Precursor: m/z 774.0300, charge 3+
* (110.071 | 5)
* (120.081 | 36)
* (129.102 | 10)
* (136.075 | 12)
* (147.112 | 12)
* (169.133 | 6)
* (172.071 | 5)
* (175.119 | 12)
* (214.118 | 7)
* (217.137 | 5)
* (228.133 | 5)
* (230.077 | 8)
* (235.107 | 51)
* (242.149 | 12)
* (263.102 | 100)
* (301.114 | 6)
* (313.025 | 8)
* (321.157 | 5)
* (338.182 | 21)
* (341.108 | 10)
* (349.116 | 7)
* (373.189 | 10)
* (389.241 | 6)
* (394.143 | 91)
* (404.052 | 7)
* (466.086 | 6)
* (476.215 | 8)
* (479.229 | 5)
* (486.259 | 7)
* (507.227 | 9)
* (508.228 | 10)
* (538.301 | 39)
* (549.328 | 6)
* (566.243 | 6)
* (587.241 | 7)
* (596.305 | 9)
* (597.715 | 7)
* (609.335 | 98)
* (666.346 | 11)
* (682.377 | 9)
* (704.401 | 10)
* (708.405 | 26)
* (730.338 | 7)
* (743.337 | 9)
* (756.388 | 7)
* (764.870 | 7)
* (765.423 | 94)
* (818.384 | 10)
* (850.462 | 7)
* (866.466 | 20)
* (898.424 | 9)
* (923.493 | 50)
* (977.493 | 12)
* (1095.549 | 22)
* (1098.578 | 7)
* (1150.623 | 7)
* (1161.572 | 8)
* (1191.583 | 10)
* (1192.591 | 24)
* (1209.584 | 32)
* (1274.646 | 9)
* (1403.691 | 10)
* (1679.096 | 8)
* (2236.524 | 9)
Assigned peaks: y1 +R = 175.119, y2 +Y = 338.182, y4 +SI = 538.301, y5 +A = 609.335, y6 +V = 708.405, y7 +G = 765.423, y8 +T = 866.466, y9 +G = 923.493, y11 +GD = 1095.549, y12 +N = 1209.584, b2 +DF = 263.102, b3 +M = 394.143, b4 +I = 507.227, y2-NH3 = 321.157, y12-H2O = 1191.583, a2 = 235.107, a4 = 479.229, int(NG) = 172.071, int(VN) = 214.118, int(GVA) = 228.133, int(GGD) = 230.077, int(IQ) = 242.149, int(MIQ) = 373.189, int(DFVN) = 476.215, imm(F) = 120.081, imm(Y) = 136.075, b4 M+1 = 508.228, y12-H2O M+1 = 1192.591
Matches:
#1 DFMIQGGDFVNGDGTGVASIYR picked at isotope +1: high, 90%
Elemental formula: C101H151N27O34S
Intensity explained: 74%
Bond coverage: 13 of 21
Source protein: Peptidyl-prolyl cis-trans isomerase H (PPIH, O43447)
Residues the ladder does not order: D1-F2, Q5-V10, G12-D13, S19-I20

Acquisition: The sample was prepared from Homo sapiens. Protease: trypsin. Fragmented using HCD.